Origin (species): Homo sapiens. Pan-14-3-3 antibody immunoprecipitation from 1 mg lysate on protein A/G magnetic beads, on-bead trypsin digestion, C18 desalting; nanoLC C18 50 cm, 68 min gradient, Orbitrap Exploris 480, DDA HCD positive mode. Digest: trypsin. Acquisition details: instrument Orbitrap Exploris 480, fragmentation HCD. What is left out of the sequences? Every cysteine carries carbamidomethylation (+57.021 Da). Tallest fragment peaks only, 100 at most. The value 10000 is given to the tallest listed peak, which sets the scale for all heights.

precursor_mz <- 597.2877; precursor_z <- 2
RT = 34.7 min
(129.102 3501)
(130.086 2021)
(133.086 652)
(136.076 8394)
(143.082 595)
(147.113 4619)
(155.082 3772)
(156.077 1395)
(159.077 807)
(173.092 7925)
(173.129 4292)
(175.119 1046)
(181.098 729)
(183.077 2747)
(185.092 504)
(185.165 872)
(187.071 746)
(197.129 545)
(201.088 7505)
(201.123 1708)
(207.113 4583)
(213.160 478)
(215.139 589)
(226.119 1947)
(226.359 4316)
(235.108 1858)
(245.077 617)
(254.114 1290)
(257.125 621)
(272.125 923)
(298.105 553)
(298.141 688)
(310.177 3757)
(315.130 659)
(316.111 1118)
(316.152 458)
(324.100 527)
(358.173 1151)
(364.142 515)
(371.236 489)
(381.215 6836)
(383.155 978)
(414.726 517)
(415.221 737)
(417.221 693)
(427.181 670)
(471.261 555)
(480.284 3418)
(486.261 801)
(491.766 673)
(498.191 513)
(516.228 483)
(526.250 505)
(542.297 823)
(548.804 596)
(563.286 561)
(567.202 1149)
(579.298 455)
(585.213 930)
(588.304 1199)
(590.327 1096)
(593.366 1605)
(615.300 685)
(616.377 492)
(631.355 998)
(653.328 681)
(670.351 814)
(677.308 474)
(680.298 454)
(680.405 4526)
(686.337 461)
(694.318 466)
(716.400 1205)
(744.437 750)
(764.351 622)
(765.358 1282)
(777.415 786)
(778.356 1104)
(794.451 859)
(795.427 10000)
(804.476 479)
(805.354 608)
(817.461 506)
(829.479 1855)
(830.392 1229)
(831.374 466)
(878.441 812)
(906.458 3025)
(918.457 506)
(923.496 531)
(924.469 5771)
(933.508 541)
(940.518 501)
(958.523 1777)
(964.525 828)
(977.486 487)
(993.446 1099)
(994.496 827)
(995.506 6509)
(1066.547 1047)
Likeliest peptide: SLYCQAITTH
Estimated confidence: 0.90
Modified residues: only the fixed ones
Calculated monoisotopic mass: 1192.5547 Da
Source protein: Zinc finger protein 40 (HIVEP1, P15822)
Protein positions: 1998-2007
Observed mass: 1192.561 Da
Order not fixed by the main ion series: S1-L2
Interpreted peaks: 136.08 is immonium Y, 173.13 is a2, 201.12 is b2, 156.08 is y1, 830.39 is y7, 358.17 is y3, 993.45 is y8, 542.30 is y5, 670.35 is y6, 653.33 is y6-NH3, 257.13 is y2, 471.26 is y4